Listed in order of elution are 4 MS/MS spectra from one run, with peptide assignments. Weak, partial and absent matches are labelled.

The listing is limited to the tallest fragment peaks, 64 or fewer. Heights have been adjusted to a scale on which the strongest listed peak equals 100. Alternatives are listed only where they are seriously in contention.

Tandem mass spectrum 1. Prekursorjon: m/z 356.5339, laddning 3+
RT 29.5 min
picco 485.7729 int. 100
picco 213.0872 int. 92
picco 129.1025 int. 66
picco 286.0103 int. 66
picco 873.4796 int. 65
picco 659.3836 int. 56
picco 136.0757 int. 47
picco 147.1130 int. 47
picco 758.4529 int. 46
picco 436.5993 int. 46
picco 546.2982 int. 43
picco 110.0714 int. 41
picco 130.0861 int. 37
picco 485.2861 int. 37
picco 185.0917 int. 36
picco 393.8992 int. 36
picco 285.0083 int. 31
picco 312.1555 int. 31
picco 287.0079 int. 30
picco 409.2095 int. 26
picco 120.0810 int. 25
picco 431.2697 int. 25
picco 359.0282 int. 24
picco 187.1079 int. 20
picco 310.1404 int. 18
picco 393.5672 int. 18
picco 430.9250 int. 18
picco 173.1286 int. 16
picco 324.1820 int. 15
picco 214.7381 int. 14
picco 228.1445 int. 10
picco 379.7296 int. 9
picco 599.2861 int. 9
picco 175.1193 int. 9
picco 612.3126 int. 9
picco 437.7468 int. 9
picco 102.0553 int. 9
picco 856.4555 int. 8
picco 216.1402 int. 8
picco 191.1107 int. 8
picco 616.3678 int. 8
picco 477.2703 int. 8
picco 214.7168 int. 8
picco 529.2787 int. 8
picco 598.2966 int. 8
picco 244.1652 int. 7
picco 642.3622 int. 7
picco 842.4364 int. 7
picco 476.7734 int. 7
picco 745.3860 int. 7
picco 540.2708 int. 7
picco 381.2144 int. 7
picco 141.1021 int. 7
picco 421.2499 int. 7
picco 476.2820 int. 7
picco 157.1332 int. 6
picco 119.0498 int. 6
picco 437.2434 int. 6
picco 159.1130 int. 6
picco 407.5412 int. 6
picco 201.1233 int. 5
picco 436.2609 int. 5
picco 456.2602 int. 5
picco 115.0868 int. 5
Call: PPDVLDRQK
P(correct): 99%
Explained intensity: 45%
Fragment ions:
picco 485.7729 int. 100 y8^2
picco 213.0872 int. 92 none
picco 129.1025 int. 66 y1-H2O
picco 286.0103 int. 66 none
picco 873.4796 int. 65 y7
picco 659.3836 int. 56 y5
picco 136.0757 int. 47 none
picco 147.1130 int. 47 y1
picco 758.4529 int. 46 y6
picco 436.5993 int. 46 none
picco 546.2982 int. 43 y4
picco 110.0714 int. 41 none
picco 130.0861 int. 37 y1-NH3
picco 485.2861 int. 37 none
picco 185.0917 int. 36 none
picco 393.8992 int. 36 none
picco 285.0083 int. 31 none
picco 312.1555 int. 31 int PDV
picco 287.0079 int. 30 none
picco 409.2095 int. 26 b4
picco 120.0810 int. 25 none
picco 431.2697 int. 25 y3
picco 359.0282 int. 24 none
picco 187.1079 int. 20 none
picco 310.1404 int. 18 b3
picco 393.5672 int. 18 none
picco 430.9250 int. 18 none
picco 173.1286 int. 16 none
picco 324.1820 int. 15 y8^3
picco 214.7381 int. 14 none
picco 228.1445 int. 10 none
picco 379.7296 int. 9 y6^2
picco 599.2861 int. 9 none
picco 175.1193 int. 9 none
picco 612.3126 int. 9 none
picco 437.7468 int. 9 none
picco 102.0553 int. 9 none
picco 856.4555 int. 8 y7-NH3
picco 216.1402 int. 8 y3^2
picco 191.1107 int. 8 none
picco 616.3678 int. 8 none
picco 477.2703 int. 8 none
picco 214.7168 int. 8 none
picco 529.2787 int. 8 y4-NH3
picco 598.2966 int. 8 none
picco 244.1652 int. 7 none
picco 642.3622 int. 7 y5-NH3
picco 842.4364 int. 7 none
picco 476.7734 int. 7 none
picco 745.3860 int. 7 none
picco 540.2708 int. 7 int PDVLD
picco 381.2144 int. 7 a4
picco 141.1021 int. 7 none
picco 421.2499 int. 7 none
picco 476.2820 int. 7 none
picco 157.1332 int. 6 none
picco 119.0498 int. 6 none
picco 437.2434 int. 6 y7^2
picco 159.1130 int. 6 none
picco 407.5412 int. 6 none
picco 201.1233 int. 5 none
picco 436.2609 int. 5 none
picco 456.2602 int. 5 none
picco 115.0868 int. 5 none

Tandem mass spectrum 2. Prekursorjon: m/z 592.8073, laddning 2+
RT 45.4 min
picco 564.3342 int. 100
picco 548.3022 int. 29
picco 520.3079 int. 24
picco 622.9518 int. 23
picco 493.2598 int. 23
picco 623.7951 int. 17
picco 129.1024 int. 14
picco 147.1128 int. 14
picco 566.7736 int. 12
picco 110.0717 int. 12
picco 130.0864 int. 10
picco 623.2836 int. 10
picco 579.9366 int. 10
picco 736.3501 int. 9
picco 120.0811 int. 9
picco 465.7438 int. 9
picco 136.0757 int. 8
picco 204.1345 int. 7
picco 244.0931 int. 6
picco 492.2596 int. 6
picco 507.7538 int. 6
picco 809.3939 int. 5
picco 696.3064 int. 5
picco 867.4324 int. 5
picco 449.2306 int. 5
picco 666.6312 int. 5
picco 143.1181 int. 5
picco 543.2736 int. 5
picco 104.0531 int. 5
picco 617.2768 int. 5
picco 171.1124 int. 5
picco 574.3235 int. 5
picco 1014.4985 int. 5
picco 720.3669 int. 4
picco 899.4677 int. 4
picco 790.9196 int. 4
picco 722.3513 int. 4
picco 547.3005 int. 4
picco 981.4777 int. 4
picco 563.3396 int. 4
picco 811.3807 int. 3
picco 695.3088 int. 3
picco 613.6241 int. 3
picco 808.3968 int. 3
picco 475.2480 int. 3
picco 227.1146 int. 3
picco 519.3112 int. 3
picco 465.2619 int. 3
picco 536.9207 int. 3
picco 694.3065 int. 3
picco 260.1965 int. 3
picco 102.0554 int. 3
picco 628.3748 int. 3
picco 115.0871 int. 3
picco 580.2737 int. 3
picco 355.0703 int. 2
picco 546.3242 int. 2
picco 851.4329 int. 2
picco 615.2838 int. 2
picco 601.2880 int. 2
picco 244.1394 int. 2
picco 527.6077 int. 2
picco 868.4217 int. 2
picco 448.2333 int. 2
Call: VAFFGRTSN[Deamidated]GK
P(correct): 90%
Explained intensity: 18%; Taxon: Mus musculus
Fragment ions:
picco 564.3342 int. 100 none
picco 548.3022 int. 29 none
picco 520.3079 int. 24 none
picco 622.9518 int. 23 none
picco 493.2598 int. 23 none
picco 623.7951 int. 17 none
picco 129.1024 int. 14 y1-H2O
picco 147.1128 int. 14 y1
picco 566.7736 int. 12 none
picco 110.0717 int. 12 none
picco 130.0864 int. 10 y1-NH3
picco 623.2836 int. 10 none
picco 579.9366 int. 10 none
picco 736.3501 int. 9 none
picco 120.0811 int. 9 immonium F
picco 465.7438 int. 9 none
picco 136.0757 int. 8 none
picco 204.1345 int. 7 y2
picco 244.0931 int. 6 none
picco 492.2596 int. 6 none
picco 507.7538 int. 6 y9^2
picco 809.3939 int. 5 none
picco 696.3064 int. 5 none
picco 867.4324 int. 5 y8
picco 449.2306 int. 5 none
picco 666.6312 int. 5 none
picco 143.1181 int. 5 a2
picco 543.2736 int. 5 y10^2
picco 104.0531 int. 5 none
picco 617.2768 int. 5 none
picco 171.1124 int. 5 b2
picco 574.3235 int. 5 none
picco 1014.4985 int. 5 y9
picco 720.3669 int. 4 y7
picco 899.4677 int. 4 none
picco 790.9196 int. 4 none
picco 722.3513 int. 4 none
picco 547.3005 int. 4 none
picco 981.4777 int. 4 b9
picco 563.3396 int. 4 none
picco 811.3807 int. 3 none
picco 695.3088 int. 3 none
picco 613.6241 int. 3 none
picco 808.3968 int. 3 none
picco 475.2480 int. 3 none
picco 227.1146 int. 3 none
picco 519.3112 int. 3 none
picco 465.2619 int. 3 none
picco 536.9207 int. 3 none
picco 694.3065 int. 3 none
picco 260.1965 int. 3 none
picco 102.0554 int. 3 none
picco 628.3748 int. 3 none
picco 115.0871 int. 3 none
picco 580.2737 int. 3 none
picco 355.0703 int. 2 none
picco 546.3242 int. 2 none
picco 851.4329 int. 2 none
picco 615.2838 int. 2 none
picco 601.2880 int. 2 none
picco 244.1394 int. 2 none
picco 527.6077 int. 2 none
picco 868.4217 int. 2 none
picco 448.2333 int. 2 none

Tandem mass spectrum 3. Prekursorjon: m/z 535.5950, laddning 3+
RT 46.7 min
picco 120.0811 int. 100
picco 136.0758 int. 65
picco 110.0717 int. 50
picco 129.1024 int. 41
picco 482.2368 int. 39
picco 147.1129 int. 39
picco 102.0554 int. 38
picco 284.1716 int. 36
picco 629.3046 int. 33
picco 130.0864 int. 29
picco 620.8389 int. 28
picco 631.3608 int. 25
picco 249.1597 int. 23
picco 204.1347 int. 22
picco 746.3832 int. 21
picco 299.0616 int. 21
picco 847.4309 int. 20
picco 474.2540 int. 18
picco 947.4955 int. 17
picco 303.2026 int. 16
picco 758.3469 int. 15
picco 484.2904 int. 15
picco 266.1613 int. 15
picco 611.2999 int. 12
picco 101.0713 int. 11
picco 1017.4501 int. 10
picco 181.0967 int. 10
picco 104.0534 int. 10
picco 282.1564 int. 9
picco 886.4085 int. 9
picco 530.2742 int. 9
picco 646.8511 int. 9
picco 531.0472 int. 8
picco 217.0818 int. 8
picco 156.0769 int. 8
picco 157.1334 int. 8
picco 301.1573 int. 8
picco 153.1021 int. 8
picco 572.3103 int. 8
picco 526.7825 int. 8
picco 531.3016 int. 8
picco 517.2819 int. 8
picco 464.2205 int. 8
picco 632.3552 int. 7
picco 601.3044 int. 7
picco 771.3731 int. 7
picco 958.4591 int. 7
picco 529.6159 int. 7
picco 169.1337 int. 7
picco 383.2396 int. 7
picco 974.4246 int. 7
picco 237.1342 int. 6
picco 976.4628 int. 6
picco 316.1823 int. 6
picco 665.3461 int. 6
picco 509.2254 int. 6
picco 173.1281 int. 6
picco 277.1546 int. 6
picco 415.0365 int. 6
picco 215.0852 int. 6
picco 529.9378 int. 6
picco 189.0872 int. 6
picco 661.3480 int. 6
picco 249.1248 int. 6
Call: KH[Oxidation]EAFETDFTVHK
P(correct): 70%
Fragment ions:
picco 120.0811 int. 100 immonium F
picco 136.0758 int. 65 none
picco 110.0717 int. 50 immonium H
picco 129.1024 int. 41 y1-H2O
picco 482.2368 int. 39 b4
picco 147.1129 int. 39 y1
picco 102.0554 int. 38 immonium E
picco 284.1716 int. 36 y2
picco 629.3046 int. 33 b5
picco 130.0864 int. 29 y1-NH3
picco 620.8389 int. 28 none
picco 631.3608 int. 25 y5
picco 249.1597 int. 23 none
picco 204.1347 int. 22 none
picco 746.3832 int. 21 y6
picco 299.0616 int. 21 none
picco 847.4309 int. 20 y7
picco 474.2540 int. 18 none
picco 947.4955 int. 17 none
picco 303.2026 int. 16 none
picco 758.3469 int. 15 b6
picco 484.2904 int. 15 y4
picco 266.1613 int. 15 y2-H2O
picco 611.2999 int. 12 b5-H2O
picco 101.0713 int. 11 none
picco 1017.4501 int. 10 none
picco 181.0967 int. 10 none
picco 104.0534 int. 10 none
picco 282.1564 int. 9 b2
picco 886.4085 int. 9 none
picco 530.2742 int. 9 none
picco 646.8511 int. 9 none
picco 531.0472 int. 8 none
picco 217.0818 int. 8 int TD
picco 156.0769 int. 8 none
picco 157.1334 int. 8 none
picco 301.1573 int. 8 none
picco 153.1021 int. 8 none
picco 572.3103 int. 8 none
picco 526.7825 int. 8 none
picco 531.3016 int. 8 none
picco 517.2819 int. 8 none
picco 464.2205 int. 8 b4-H2O
picco 632.3552 int. 7 none
picco 601.3044 int. 7 none
picco 771.3731 int. 7 none
picco 958.4591 int. 7 y8-H2O
picco 529.6159 int. 7 none
picco 169.1337 int. 7 none
picco 383.2396 int. 7 y3
picco 974.4246 int. 7 b8
picco 237.1342 int. 6 int VH
picco 976.4628 int. 6 none
picco 316.1823 int. 6 y5^2
picco 665.3461 int. 6 none
picco 509.2254 int. 6 none
picco 173.1281 int. 6 none
picco 277.1546 int. 6 none
picco 415.0365 int. 6 none
picco 215.0852 int. 6 none
picco 529.9378 int. 6 none
picco 189.0872 int. 6 int TD-CO
picco 661.3480 int. 6 none
picco 249.1248 int. 6 int FT

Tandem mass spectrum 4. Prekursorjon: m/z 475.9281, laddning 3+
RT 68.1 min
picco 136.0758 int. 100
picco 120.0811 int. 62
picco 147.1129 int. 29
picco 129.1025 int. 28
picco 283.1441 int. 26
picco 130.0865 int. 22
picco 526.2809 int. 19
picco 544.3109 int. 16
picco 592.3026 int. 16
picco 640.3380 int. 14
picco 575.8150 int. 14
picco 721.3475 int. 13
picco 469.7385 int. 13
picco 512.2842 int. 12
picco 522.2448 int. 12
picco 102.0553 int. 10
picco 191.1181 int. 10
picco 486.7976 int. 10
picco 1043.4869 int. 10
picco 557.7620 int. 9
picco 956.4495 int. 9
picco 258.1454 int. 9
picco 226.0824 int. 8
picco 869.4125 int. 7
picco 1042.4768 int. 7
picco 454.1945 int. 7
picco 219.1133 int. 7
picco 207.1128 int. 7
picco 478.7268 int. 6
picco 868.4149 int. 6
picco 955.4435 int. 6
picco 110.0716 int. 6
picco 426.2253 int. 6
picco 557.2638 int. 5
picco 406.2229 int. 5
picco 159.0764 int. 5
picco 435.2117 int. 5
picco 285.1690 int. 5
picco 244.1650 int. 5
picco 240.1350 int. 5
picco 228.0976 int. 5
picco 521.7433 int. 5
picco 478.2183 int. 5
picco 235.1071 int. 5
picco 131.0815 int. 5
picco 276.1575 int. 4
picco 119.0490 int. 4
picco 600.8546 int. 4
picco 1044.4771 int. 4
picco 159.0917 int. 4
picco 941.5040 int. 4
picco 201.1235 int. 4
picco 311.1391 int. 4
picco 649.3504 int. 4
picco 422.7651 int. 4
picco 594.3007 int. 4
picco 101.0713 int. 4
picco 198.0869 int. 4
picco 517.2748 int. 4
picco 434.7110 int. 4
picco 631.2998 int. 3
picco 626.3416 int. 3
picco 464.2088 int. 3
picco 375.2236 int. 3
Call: QD[Dehydrated]LDQLRSIVEK
P(correct): 90%
Explained intensity: 35%; Taxon: Mus musculus
Fragment ions:
picco 136.0758 int. 100 none
picco 120.0811 int. 62 none
picco 147.1129 int. 29 y1
picco 129.1025 int. 28 y1-H2O
picco 283.1441 int. 26 none
picco 130.0865 int. 22 y1-NH3
picco 526.2809 int. 19 b9^2
picco 544.3109 int. 16 y9^2
picco 592.3026 int. 16 none
picco 640.3380 int. 14 b11^2
picco 575.8150 int. 14 b10^2
picco 721.3475 int. 13 none
picco 469.7385 int. 13 b8^2
picco 512.2842 int. 12 none
picco 522.2448 int. 12 none
picco 102.0553 int. 10 immonium E
picco 191.1181 int. 10 none
picco 486.7976 int. 10 y8^2
picco 1043.4869 int. 10 none
picco 557.7620 int. 9 none
picco 956.4495 int. 9 none
picco 258.1454 int. 9 y2-H2O
picco 226.0824 int. 8 b2
picco 869.4125 int. 7 none
picco 1042.4768 int. 7 none
picco 454.1945 int. 7 b4
picco 219.1133 int. 7 none
picco 207.1128 int. 7 none
picco 478.7268 int. 6 none
picco 868.4149 int. 6 none
picco 955.4435 int. 6 none
picco 110.0716 int. 6 none
picco 426.2253 int. 6 b7^2
picco 557.2638 int. 5 none
picco 406.2229 int. 5 none
picco 159.0764 int. 5 none
picco 435.2117 int. 5 none
picco 285.1690 int. 5 none
picco 244.1650 int. 5 none
picco 240.1350 int. 5 none
picco 228.0976 int. 5 none
picco 521.7433 int. 5 none
picco 478.2183 int. 5 none
picco 235.1071 int. 5 none
picco 131.0815 int. 5 none
picco 276.1575 int. 4 y2
picco 119.0490 int. 4 none
picco 600.8546 int. 4 y10^2
picco 1044.4771 int. 4 none
picco 159.0917 int. 4 none
picco 941.5040 int. 4 none
picco 201.1235 int. 4 none
picco 311.1391 int. 4 none
picco 649.3504 int. 4 y11^2
picco 422.7651 int. 4 y7^2
picco 594.3007 int. 4 none
picco 101.0713 int. 4 a1
picco 198.0869 int. 4 a2
picco 517.2748 int. 4 b9-H2O^2
picco 434.7110 int. 4 none
picco 631.2998 int. 3 none
picco 626.3416 int. 3 none
picco 464.2088 int. 3 none
picco 375.2236 int. 3 y3

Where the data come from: Species sampled: Mus musculus. Label-free total protein approach proteomics comparing young (1 month) and aged (22 month) mouse brains. Hippocampus, frontal cortex and cerebellum from five animals per age group were analysed to assess age-related changes in energy metabolism and neurotransmission proteins. Proteins were proteolysed with trypsin. Instrument: Q Exactive HF, HCD.